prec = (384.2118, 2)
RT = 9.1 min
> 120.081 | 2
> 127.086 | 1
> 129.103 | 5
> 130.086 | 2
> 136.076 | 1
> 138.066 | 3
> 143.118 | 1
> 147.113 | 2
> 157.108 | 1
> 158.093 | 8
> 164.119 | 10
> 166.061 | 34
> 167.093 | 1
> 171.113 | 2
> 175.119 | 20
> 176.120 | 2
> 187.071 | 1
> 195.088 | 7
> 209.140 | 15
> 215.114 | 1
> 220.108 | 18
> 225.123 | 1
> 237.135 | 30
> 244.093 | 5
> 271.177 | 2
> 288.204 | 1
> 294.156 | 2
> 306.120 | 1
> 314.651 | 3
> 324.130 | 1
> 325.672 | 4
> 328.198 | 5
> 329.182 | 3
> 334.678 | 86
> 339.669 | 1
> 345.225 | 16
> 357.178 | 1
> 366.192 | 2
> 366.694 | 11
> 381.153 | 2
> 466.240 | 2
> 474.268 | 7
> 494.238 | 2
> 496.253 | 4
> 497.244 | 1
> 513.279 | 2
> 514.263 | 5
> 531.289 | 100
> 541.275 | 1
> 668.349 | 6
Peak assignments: y1 = 175.12 | y2 = 288.20 | y3 = 345.23 | y4 = 474.27 | y5 = 531.29 | y6 = 668.35 | y6^2 = 334.68 | b2 = 237.14 | b3 = 294.16 | y1-H2O = 157.11 | y1-NH3 = 158.09 | y2-NH3 = 271.18 | y3-NH3 = 328.20 | y5-H2O = 513.28 | y5-NH3 = 514.26 | y6-H2O^2 = 325.67 | a2 = 209.14 | int(GL-CO) = 143.12 | int(HG-CO) = 167.09 | int(GL) = 171.11 | int(GE) = 187.07 | int(HG) = 195.09 | int(GEG) = 244.09 | int(HGE-H2O) = 306.12 | int(HGE) = 324.13 | int(GEGL) = 357.18 | int(HGEG) = 381.15
What it could be:
1) VHGEGLR (confidence 99%)
Modified residues: none
Elemental formula: C32H54N12O10
Calculated monoisotopic mass: 766.4086 Da
Cleavages seen: 6 of 6
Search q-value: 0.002
Source protein: Translocator protein (TSPO, P30536)
Observed mass: 766.409 Da
Specificity: one end was not made by the enzyme

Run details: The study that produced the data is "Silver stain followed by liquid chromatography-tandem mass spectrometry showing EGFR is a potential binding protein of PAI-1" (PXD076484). The sample was sourced from Homo sapiens. Conditions of this sample: strain: Panc-1; material: pancreatic ductal adenocarcinoma cells; treatment: pull-down with bait Flag-PAI-1; extract: anti-Flag immunoprecipitate. The digestion used trypsin. Setup: Q Exactive Plus, HCD.